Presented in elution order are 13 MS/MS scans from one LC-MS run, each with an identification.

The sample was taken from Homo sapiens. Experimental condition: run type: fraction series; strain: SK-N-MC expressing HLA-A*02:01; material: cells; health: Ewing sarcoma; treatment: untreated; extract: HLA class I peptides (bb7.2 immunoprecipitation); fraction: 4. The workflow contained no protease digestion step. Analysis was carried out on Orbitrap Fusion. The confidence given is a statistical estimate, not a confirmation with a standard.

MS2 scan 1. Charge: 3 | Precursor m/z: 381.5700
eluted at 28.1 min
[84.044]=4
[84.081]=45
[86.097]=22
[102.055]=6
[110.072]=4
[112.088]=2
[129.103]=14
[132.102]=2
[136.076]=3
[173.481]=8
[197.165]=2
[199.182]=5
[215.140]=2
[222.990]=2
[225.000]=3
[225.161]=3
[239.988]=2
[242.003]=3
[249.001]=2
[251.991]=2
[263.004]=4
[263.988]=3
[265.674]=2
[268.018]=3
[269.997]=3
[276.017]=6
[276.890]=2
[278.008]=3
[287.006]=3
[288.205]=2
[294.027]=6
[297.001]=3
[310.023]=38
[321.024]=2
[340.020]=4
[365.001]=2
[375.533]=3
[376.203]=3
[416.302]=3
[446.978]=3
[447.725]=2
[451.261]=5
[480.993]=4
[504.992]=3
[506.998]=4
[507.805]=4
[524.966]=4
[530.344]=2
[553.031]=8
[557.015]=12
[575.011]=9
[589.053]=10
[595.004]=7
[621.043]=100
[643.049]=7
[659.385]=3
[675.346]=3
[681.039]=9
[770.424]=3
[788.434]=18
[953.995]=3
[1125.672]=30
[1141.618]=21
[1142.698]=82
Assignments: y1 +L 132.10; y2 +R 288.21; y3 +K 416.30; y4 +N 530.34; y4++ 265.67; y5 +E 659.39; y6 +E 788.43; y7++ +I 451.26; y8++ +L 507.81; y6-H2O 770.42; b2-NH3 225.16; p 1142.70; Imm-E-H2O 84.04; Imm-K-NH3 84.08; Imm-L/I 86.10; Imm-E 102.06; Imm-R-NH3 112.09
Rank 1: KLIEENKRL (confidence 90%)
Bond coverage: 8 of 8 | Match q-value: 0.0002 | Order taken from the database: none

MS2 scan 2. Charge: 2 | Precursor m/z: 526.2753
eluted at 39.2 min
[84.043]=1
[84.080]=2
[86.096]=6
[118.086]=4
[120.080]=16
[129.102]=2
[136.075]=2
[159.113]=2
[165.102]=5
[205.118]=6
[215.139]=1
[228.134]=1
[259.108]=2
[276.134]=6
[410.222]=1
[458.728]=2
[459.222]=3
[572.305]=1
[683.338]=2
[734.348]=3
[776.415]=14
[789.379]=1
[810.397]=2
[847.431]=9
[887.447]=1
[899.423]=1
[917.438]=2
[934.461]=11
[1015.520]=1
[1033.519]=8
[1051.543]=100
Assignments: y1 +V 118.09; y2 +S 205.12; y7 776.42; b2 +FQ 276.13; b6 734.35; b7 +L 847.43; b8 +S 934.46; y8-NH3 887.45; b2-NH3 259.11; b8-NH3 917.44; b8-H2O++ 458.73; b8-NH3++ 459.22; p 1051.54; Imm-E-H2O 84.04; Imm-K-NH3 84.08; Imm-L/I 86.10; Imm-F 120.08
Rank 1: FQSKENLSV (confidence 99%)
Bond coverage: 4 of 8 | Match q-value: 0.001 | Order taken from the database: F1-Q2, S3-N6

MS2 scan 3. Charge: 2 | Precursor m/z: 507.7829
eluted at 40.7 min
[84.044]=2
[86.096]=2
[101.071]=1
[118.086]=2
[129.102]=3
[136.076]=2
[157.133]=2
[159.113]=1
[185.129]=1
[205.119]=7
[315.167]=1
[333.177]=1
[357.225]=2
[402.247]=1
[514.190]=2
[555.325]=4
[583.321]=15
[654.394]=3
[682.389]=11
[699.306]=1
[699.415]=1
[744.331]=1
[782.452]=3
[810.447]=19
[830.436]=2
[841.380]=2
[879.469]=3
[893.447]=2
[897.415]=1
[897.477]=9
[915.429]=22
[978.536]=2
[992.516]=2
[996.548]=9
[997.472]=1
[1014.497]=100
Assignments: y1 +V 118.09; y2 +S 205.12; y3 +Q 333.18; b3 +RLS 357.23; b5 +PE 583.32; b6 +V 682.39; b7 +Q 810.45; b8 +S 897.48; y3-H2O 315.17; b8-H2O 879.47; a5 555.33; a6 654.39; a7 782.45; Imm-E-H2O 84.04; Imm-L/I 86.10; Imm-Q 101.07
Rank 1: RLSPEVQSV (confidence 99%)
Bond coverage: 5 of 8 | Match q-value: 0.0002 | Order taken from the database: R1-S3, P4-E5

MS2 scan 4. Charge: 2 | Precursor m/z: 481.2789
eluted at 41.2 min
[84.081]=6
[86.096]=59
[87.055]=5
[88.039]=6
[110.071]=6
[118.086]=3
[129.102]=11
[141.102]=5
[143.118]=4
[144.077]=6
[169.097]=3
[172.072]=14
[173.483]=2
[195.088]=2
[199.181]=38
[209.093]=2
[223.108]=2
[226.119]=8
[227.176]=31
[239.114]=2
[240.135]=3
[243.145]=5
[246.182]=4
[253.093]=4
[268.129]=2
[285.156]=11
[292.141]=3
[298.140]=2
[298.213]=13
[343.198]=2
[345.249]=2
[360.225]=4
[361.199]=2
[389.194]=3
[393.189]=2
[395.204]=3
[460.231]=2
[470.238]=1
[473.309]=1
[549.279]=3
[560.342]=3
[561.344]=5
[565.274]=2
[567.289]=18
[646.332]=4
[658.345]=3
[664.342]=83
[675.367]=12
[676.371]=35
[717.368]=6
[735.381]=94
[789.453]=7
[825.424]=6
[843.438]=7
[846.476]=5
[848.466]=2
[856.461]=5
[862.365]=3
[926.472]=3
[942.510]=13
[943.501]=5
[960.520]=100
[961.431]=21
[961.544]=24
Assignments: y1 +V 118.09; y5 470.24; y6 +P 567.29; y7 +P 664.34; y8 +A 735.38; y9 +I 848.47; b2 +II 227.18; b3 +A 298.21; y4-H2O 395.20; y6-H2O 549.28; y7-H2O 646.33; y8-H2O 717.37; a2 199.18; p 961.54; int. AP-CO 141.10; int. AP 169.10; int. GH 195.09; int. HT 239.11; int. PGH 292.14; int. PPGH 389.19; int. PGHT 393.19; Imm-L/I 86.10; Imm-H 110.07
Rank 1: IIAPPGHTGV (confidence 99%)
Bond coverage: 6 of 9 | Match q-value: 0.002 | Order taken from the database: G6-G9
Likely co-fragmented peptide: NGIDSINKV, 2+, precursor 480.26. Ions: b2 172.07; y2 246.18; b3 285.16; y3 360.23; y4 473.31; y5 560.34; y6 675.37

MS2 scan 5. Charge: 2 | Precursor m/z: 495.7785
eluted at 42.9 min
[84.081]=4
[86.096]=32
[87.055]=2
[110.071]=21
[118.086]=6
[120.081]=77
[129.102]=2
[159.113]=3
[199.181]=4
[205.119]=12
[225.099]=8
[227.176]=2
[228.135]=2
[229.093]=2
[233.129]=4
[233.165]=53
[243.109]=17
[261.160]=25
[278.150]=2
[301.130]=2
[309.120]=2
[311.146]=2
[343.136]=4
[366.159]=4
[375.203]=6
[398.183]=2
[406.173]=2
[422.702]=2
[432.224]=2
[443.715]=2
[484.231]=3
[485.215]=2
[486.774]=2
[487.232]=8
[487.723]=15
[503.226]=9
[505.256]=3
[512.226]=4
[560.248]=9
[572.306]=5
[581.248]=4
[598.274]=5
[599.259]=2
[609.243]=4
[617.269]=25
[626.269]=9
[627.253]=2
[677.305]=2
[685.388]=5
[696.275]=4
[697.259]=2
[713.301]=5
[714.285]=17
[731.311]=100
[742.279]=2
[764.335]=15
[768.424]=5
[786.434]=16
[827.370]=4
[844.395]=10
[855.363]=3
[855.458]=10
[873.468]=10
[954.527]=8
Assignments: y1 +V 118.09; y2 +S 205.12; b5 572.31; b6 +L 685.39; b7 +T 786.43; b8 +S 873.47; b7-H2O 768.42; b8-H2O 855.46; p-H2O++ 486.77; Imm-K-NH3 84.08; Imm-L/I 86.10
Rank 1: KTVQDLTSV (confidence 85%); LSSQVGLTSV (confidence 10%)
More than one peptide fits the precursor and some of the fragments.
Bond coverage: 4 of 8 | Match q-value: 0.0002 | Order taken from the database: K1-D5
Likely co-fragmented peptide: FLNGGPYHS, 2+, precursor 496.24. Ions: y2 243.11; b2 261.16; b3 375.20; y3 406.17; b4 432.22; y4 503.23; y5 560.25; y6 617.27; y7 731.31; y8 844.40

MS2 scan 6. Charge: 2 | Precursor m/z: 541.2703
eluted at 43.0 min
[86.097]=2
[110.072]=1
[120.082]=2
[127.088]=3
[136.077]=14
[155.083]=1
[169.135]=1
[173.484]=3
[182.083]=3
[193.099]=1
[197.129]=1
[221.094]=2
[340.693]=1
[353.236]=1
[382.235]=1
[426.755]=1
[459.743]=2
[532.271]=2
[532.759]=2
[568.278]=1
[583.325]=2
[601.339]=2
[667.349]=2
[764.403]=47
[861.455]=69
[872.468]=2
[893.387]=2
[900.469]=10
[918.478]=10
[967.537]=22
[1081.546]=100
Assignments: y1 +Y 182.08; y4 +RTE 568.28; y5 +V 667.35; y6 +P 764.40; y7 +P 861.46; y8 +G 918.48; y8++ 459.74; b2 +YG 221.09; b8 900.47; a2 193.10; a8 872.47; p-H2O++ 532.27; p-NH3++ 532.76; p 1081.55; int. GP-CO 127.09; int. GP 155.08; int. PV-CO 169.14; int. PV 197.13; int. PVR 353.24; int. PVRTE 583.33; Imm-Y 136.08
Rank 1: YGPPVRTEY (confidence 99%)
Bond coverage: 6 of 8 | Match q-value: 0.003 | Order taken from the database: R6-E8

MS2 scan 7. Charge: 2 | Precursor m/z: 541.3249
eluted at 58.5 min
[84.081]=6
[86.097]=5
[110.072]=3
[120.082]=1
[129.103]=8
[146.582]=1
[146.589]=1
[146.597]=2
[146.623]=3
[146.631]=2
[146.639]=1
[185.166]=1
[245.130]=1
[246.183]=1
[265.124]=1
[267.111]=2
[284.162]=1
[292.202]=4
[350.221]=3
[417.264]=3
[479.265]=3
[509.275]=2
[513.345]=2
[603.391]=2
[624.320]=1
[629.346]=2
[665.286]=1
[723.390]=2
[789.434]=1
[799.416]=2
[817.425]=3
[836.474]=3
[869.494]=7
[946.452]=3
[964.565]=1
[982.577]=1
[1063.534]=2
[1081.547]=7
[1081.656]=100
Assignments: y2 +KV 246.18; y5 +PFL 603.39; y7 +HE 869.49; y8 +L 982.58; b3 +VLH 350.22; b4 +E 479.27; b6 +PF 723.39; b7 +L 836.47; b8 +K 964.57; a2 185.17; p 1081.66; Imm-K-NH3 84.08; Imm-L/I 86.10; Imm-H 110.07; Imm-F 120.08
Rank 1: VLHEPFLKV (confidence 99%)
Bond coverage: 7 of 8 | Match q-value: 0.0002 | Order taken from the database: P5-F6

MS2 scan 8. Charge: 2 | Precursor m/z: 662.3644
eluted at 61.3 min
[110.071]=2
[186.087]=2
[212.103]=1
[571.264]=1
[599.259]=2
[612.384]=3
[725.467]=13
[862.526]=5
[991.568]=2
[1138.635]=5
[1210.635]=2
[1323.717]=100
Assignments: y6 725.47; y7 +H 862.53; y8 +E 991.57; y9 +F 1138.64; b2 +GQ 186.09; b5 +FEH 599.26; a5 571.26; p 1323.72; Imm-H 110.07
Rank 1: GQFEHPNIIRL (confidence 90%)
Bond coverage: 4 of 10 | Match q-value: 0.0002 | Order taken from the database: G1-Q2, P6-L11

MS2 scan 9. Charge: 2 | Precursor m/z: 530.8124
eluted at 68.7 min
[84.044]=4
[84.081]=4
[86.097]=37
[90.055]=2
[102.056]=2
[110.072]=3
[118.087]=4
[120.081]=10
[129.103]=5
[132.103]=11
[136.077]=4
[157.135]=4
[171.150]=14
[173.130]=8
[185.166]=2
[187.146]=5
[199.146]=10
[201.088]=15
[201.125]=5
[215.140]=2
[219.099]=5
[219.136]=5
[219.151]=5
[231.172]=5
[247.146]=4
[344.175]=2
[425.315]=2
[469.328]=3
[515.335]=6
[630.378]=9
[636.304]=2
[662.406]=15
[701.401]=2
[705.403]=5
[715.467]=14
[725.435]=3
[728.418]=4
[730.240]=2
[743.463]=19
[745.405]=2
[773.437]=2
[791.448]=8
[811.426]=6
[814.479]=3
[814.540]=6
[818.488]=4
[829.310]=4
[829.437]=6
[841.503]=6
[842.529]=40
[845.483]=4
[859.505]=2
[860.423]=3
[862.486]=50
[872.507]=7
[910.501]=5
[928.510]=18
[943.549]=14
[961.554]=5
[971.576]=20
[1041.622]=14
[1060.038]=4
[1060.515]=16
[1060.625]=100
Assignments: y1 +V 118.09; y5 515.34; y6 +F 662.41; y7 +E 791.45; y8 +A 862.49; y9 +V 961.55; b2 +VV 199.15; b8 872.51; b9 +A 943.55; y7-H2O 773.44; a2 171.15; p 1060.63; Imm-E-H2O 84.04; Imm-L/I 86.10; Imm-E 102.06; Imm-F 120.08
Rank 1: VVAEFGRIAV (confidence 99%)
Bond coverage: 7 of 9 | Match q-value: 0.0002 | Order taken from the database: G6-I8
Likely co-fragmented peptide: FVIRNIVEA, 2+, precursor 530.81. Ions: y1 90.06; y2 219.10; b2 247.15; b5 630.38; y6 701.40; b6 743.46; b7 842.53; b8 971.58

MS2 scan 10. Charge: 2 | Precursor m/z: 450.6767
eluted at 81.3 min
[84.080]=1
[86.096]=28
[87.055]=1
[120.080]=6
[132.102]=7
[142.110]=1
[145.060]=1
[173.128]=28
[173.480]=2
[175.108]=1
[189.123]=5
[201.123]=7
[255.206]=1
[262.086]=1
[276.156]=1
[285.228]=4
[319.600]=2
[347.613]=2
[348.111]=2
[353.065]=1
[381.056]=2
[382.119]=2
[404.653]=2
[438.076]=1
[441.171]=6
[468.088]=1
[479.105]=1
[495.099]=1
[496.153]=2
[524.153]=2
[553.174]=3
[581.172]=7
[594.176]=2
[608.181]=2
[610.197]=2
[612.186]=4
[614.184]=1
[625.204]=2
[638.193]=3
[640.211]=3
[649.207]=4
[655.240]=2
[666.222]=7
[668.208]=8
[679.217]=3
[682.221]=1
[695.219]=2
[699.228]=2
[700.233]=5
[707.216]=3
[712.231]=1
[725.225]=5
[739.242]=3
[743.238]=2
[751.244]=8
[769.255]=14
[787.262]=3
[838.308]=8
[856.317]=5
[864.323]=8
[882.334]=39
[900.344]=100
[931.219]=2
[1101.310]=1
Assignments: y1 +L 132.10; y2 +G 189.12; y3 +S 276.16; b3 +ASC 262.09; b6 +SEM[Oxidation] 625.20; b7 +S 712.23; b8 +G 769.26; b8-H2O 751.24; p 900.34; Imm-L/I 86.10
Rank 1: ASCSEM[Oxidation]SGL (confidence 95%)
Bond coverage: 4 of 8 | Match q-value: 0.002 | Order taken from the database: A1-C3, S4-M6

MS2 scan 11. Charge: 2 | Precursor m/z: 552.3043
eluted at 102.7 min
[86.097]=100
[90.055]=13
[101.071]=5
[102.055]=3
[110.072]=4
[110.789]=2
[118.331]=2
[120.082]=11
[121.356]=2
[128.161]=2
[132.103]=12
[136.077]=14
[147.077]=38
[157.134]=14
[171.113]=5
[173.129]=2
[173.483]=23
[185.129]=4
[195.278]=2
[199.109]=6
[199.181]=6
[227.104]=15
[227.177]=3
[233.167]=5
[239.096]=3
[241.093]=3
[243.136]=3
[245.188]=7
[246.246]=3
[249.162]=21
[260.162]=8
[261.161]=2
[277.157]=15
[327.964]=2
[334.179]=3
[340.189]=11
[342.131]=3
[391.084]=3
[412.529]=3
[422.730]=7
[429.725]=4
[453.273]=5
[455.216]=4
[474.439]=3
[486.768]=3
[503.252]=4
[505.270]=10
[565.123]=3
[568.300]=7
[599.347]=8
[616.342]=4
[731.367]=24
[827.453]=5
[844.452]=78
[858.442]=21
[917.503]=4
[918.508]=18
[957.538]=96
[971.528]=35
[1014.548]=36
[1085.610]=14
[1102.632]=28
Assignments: y1 +A 90.06; y2 +G 147.08; y3 +L 260.16; y6 +PEL 599.35; y8 +LD 827.45; b2 +YI 277.16; b4 +LD 505.27; b6 +PE 731.37; b7 +L 844.45; b8 +L 957.54; b9 +G 1014.55; a2 249.16; int. LG 171.11; int. PE-CO 199.11; int. IL-CO 199.18; int. PE 227.10; int. IL 227.18; int. EL 243.14; int. PEL 340.19; int. DPE 342.13; int. PELL 453.27; int. LDPE 455.22; Imm-L/I 86.10; Imm-E 102.06; Imm-Y 136.08
Rank 1: YILDPELLGA (confidence 99%)
Bond coverage: 6 of 9 | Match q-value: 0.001 | Order taken from the database: Y1-I2, L3-D4, P5-E6

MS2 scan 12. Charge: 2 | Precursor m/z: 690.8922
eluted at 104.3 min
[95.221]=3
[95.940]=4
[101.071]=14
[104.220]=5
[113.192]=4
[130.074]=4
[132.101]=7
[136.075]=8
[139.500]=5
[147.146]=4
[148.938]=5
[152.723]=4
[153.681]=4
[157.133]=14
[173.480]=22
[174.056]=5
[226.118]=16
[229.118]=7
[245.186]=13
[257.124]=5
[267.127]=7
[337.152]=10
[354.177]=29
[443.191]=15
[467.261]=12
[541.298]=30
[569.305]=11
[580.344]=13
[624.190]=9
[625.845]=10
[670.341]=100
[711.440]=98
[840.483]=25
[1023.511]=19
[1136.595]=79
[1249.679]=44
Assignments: y1 +L 132.10; y2 +L 245.19; y6 711.44; y7 +E 840.48; b5 541.30; b6 +E 670.34; b9 +PQQ 1023.51; b10 +L 1136.60; b11 +L 1249.68; a2 157.13; int. PQ 226.12; int. DL 229.12; int. QQ 257.12; int. PQQ 354.18; int. PQQL 467.26; int. PQQLL 580.34; Imm-Q 101.07
Rank 1: ALQDLEPQQLLL (confidence 90%)
Bond coverage: 5 of 11 | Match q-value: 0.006 | Order taken from the database: A1-L5, P7-Q9

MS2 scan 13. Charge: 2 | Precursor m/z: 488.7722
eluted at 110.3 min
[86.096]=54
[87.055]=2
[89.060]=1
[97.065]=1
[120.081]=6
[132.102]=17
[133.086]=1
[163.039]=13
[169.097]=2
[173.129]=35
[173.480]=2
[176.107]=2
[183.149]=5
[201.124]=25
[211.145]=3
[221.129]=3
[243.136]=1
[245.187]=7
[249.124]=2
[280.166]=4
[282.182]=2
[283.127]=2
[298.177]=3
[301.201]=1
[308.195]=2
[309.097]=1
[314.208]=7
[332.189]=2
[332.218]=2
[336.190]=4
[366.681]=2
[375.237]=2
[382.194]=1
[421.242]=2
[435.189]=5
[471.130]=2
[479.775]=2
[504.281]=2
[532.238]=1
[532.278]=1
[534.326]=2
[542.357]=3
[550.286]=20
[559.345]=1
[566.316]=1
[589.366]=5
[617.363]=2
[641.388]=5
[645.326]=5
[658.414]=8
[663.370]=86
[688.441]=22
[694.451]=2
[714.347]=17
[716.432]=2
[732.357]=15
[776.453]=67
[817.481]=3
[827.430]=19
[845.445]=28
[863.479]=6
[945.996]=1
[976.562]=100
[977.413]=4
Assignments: y1 +L 132.10; y2 +L 245.19; y3 +S 332.22; y5 +PL 542.36; b2 +FT 249.12; b4 +AD 435.19; b5 +P 532.24; b6 +L 645.33; b7 +S 732.36; b8 +L 845.45; y3-H2O 314.21; b7-H2O 714.35; b8-H2O 827.43; a2 221.13; int. PLS-H2O 280.17; int. PLS 298.18; Imm-L/I 86.10; Imm-F 120.08
Rank 1: FTADPLSLL (confidence 99%)
Bond coverage: 6 of 8 | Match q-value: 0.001 | Order taken from the database: F1-T2, A3-D4